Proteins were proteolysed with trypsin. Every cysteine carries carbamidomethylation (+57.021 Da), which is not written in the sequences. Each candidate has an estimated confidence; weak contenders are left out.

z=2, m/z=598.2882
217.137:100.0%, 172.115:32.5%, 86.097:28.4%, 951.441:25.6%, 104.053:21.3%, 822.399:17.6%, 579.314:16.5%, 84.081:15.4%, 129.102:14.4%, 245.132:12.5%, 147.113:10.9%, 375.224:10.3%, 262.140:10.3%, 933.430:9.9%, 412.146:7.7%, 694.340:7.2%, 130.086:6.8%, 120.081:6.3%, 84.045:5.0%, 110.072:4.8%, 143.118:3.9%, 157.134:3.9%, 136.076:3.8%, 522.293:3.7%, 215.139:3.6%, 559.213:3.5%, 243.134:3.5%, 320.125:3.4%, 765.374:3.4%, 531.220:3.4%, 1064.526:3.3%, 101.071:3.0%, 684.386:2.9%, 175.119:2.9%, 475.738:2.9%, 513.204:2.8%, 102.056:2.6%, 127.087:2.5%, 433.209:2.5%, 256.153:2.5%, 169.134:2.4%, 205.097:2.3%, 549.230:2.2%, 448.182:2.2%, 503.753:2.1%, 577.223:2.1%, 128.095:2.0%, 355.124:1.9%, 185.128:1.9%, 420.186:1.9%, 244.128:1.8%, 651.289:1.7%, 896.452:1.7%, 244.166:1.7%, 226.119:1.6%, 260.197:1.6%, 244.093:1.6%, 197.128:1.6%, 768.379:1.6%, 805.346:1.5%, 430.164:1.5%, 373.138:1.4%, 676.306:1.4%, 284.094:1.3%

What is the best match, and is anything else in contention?
MIEGADGFLDK - 99%

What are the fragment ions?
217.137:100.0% a2, 172.115:32.5% ?, 86.097:28.4% immonium L/I, 951.441:25.6% y9, 104.053:21.3% immonium M, 822.399:17.6% y8, 579.314:16.5% y5, 84.081:15.4% immonium K-17, 129.102:14.4% y1-18, 245.132:12.5% b2, 147.113:10.9% y1, 375.224:10.3% y3, 262.140:10.3% y2, 933.430:9.9% y9-18, 412.146:7.7% ?, 694.340:7.2% y6, 130.086:6.8% y1-17, 120.081:6.3% immonium F, 84.045:5.0% immonium E-18, 110.072:4.8% ?, 143.118:3.9% ?, 157.134:3.9% ?, 136.076:3.8% ?, 522.293:3.7% y4, 215.139:3.6% int IE-28, 559.213:3.5% ?, 243.134:3.5% int IE, 320.125:3.4% int DGF, 765.374:3.4% y7, 531.220:3.4% ?, 1064.526:3.3% y10, 101.071:3.0% ?, 684.386:2.9% ?, 175.119:2.9% ?, 475.738:2.9% ?, 513.204:2.8% ?, 102.056:2.6% immonium E, 127.087:2.5% ?, 433.209:2.5% int DGFL, 256.153:2.5% ?, 169.134:2.4% ?, 205.097:2.3% int GF, 549.230:2.2% ?, 448.182:2.2% ?, 503.753:2.1% ?, 577.223:2.1% ?, 128.095:2.0% ?, 355.124:1.9% ?, 185.128:1.9% ?, 420.186:1.9% ?, 244.128:1.8% y2-18, 651.289:1.7% ?, 896.452:1.7% ?, 244.166:1.7% ?, 226.119:1.6% ?, 260.197:1.6% ?, 244.093:1.6% int GAD, 197.128:1.6% ?, 768.379:1.6% ?, 805.346:1.5% ?, 430.164:1.5% ?, 373.138:1.4% int EGAD, 676.306:1.4% ?, 284.094:1.3% ?

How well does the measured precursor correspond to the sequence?
The m/z calculates to 598.2868, so the error is +2.3 ppm.

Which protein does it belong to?
Hypoxia up-regulated protein 1 (AaeL_AAEL017263, J9HG73, Aedes aegypti), residues 765 to 775; the same sequence is also encoded elsewhere (other genes: 1).